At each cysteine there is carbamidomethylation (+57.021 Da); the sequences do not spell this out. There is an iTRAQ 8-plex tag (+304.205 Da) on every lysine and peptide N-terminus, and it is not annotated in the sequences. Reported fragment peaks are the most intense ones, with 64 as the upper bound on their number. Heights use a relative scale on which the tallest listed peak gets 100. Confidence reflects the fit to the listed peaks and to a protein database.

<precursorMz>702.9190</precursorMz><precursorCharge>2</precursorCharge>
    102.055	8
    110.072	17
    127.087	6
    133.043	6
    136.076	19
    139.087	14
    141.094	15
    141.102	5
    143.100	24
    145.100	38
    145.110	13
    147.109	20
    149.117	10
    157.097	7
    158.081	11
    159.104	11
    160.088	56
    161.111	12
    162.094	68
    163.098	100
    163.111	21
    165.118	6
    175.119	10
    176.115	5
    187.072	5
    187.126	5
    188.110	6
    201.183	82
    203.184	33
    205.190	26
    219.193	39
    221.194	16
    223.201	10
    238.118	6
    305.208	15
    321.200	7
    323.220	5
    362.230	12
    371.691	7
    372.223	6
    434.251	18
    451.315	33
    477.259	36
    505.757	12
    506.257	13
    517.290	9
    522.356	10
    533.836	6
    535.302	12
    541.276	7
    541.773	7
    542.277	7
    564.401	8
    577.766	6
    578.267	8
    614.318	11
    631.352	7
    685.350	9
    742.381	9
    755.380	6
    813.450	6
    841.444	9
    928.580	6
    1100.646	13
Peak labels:
mz,ion
451.315,y1
564.401,y2
928.580,y6
362.230,b1
477.259,b2
614.318,b3
685.350,b4
742.381,b5
371.691,b5^2
841.444,b6
813.450,a6
110.072,imm H
305.208,cleaved tag
Rank 1: GDHAGVLK, probability 90%
Mods: only the fixed ones | Formula: C48[13C]14H105N17[15N]2O17 | Calculated monoisotopic mass: 1403.8346 Da | Precursor mass error: -7.9 ppm | Intensity explained: 17% | Cleavages seen: 7 of 7 | Species: Homo sapiens | Measured neutral mass: 1403.823 Da

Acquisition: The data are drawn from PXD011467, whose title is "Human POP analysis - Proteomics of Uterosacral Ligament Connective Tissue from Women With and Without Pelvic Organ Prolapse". Source species: Homo sapiens. Sample conditions: material: uterosacral ligament connective tissue. Protease for the digest: trypsin. Mass spectrometer used: Q Exactive.